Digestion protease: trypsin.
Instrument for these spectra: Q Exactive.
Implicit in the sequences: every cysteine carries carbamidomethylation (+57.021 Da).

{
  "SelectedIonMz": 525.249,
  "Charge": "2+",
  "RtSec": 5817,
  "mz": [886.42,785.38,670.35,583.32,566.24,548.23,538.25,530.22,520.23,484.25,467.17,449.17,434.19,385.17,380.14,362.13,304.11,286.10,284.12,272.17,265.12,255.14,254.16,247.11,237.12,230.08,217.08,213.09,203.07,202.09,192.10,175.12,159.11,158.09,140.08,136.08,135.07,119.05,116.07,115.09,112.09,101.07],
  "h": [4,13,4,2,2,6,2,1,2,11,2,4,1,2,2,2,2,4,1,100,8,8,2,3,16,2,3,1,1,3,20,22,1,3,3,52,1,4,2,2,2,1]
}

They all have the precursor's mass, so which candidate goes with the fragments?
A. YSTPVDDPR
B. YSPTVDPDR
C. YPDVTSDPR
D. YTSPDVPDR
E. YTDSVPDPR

Selected: E, YTDSVPDPR. Matching the b and y ions to the spectrum gives 3 for A, 2 for B, 3 for C, 4 for D and 11 for E.

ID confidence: almost certain
Peaks accounted for: y1 = 175.12 | y2 = 272.17 | y4 = 484.25 | y5 = 583.32 | y6 = 670.35 | y7 = 785.38 | y8 = 886.42 | b2 = 265.12 | b3 = 380.14 | b4 = 467.17 | b5 = 566.24 | y1-NH3 = 158.09 | y2-H2O = 254.16 | y2-NH3 = 255.14 | b2-H2O = 247.11 | b3-H2O = 362.13 | b4-H2O = 449.17 | b5-H2O = 548.23 | a2 = 237.12 | a5 = 538.25 | internal DS = 203.07 | internal PD = 213.09 | internal TD = 217.08 | internal TDS-H2O = 286.10 | internal TDS = 304.11 | Imm-R-NH3 = 112.09 | Imm-Y = 136.08